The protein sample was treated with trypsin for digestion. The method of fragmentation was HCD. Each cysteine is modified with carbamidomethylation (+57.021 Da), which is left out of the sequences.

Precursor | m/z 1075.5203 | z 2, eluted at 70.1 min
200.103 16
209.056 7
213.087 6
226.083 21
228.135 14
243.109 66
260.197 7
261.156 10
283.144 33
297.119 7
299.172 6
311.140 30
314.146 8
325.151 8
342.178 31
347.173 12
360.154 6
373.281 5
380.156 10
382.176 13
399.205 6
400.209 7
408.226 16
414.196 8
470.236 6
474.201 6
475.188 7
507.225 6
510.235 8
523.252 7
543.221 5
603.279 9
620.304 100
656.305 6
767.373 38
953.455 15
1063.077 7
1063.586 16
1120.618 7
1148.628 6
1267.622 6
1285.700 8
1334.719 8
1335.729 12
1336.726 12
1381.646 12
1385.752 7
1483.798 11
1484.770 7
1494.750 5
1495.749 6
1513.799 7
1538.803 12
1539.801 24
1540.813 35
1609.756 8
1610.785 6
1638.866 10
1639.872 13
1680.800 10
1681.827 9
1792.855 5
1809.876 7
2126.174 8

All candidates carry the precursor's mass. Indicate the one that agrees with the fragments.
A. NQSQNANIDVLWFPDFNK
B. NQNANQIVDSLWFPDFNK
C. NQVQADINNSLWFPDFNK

C

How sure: 99%
Ion assignments:
- internal QA, 200.103
- internal PD, 213.087
- b2-17, 226.083
- internal QV, 228.135
- b2, 243.109
- y2, 261.156
- internal VQA, 299.172
- b3-17, 325.151
- b3, 342.178
- internal FPD, 360.154
- y3, 408.226
- internal VQAD, 414.196
- b4, 470.236
- internal PDFN, 474.201
- internal FPDF, 507.225
- y4, 523.252
- y5-17, 603.279
- y5, 620.304
- b6, 656.305
- y6, 767.373
- y7, 953.455
- y10, 1267.622
- y11, 1381.646
- y12, 1494.750
- y12+i, 1495.749
- y13, 1609.756
- y14, 1680.800